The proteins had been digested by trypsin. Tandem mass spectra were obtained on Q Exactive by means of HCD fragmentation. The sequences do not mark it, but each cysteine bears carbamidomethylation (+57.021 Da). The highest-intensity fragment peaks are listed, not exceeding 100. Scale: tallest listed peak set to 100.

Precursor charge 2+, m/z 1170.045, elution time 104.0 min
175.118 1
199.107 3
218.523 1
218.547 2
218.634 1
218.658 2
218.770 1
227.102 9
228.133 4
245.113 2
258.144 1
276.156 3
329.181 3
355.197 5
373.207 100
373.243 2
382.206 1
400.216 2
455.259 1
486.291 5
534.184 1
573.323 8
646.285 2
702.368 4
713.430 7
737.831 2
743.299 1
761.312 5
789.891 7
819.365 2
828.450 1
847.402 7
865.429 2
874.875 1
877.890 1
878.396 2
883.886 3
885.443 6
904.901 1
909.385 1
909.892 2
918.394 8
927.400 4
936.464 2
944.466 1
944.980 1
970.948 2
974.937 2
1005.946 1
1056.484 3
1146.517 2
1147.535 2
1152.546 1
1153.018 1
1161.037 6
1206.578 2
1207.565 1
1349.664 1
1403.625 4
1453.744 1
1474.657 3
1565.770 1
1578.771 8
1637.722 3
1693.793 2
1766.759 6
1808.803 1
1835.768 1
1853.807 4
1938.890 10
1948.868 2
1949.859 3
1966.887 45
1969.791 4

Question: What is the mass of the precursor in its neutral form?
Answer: It is 2338.075 Da, since (m/z − 1.00728) × 2 gives that value.

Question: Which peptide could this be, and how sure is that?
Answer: VQTAMDDGATRQEAYESIPEK (near certain, 99%)

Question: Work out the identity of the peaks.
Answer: y2 (276.156); y3 (373.207); y4 (486.291); y5 (573.323); y6 (702.368); y7 (865.429); y8 (936.464); y11 (1349.664); y14 (1578.771); y14++ (789.891); y15 (1693.793); y15++ (847.402); y18++ (1005.946); y19++ (1056.484); b2 (228.133); b3 (329.181); b4 (400.216); b6 (646.285); b7 (761.312); b11 (1146.517); b13 (1403.625); b14 (1474.657); b14++ (737.831); b15 (1637.722); b15++ (819.365); b16 (1766.759); b16++ (883.886); b17 (1853.807); b17++ (927.400); b18 (1966.887); y2-H2O (258.144); y3-H2O (355.197); b4-H2O (382.206); b7-H2O (743.299); b16-H2O++ (874.875); b17-H2O (1835.768); b17-H2O++ (918.394); b18-H2O (1948.868); b18-NH3 (1949.859); b18-H2O++ (974.937); a18 (1938.890); parent-H2O++ (1161.037); int(PE-CO) (199.107); int(PE) (227.102)

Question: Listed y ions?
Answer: y2, y3, y4, y5, y6, y7, y8, y11, y14, y15, y18 and y19.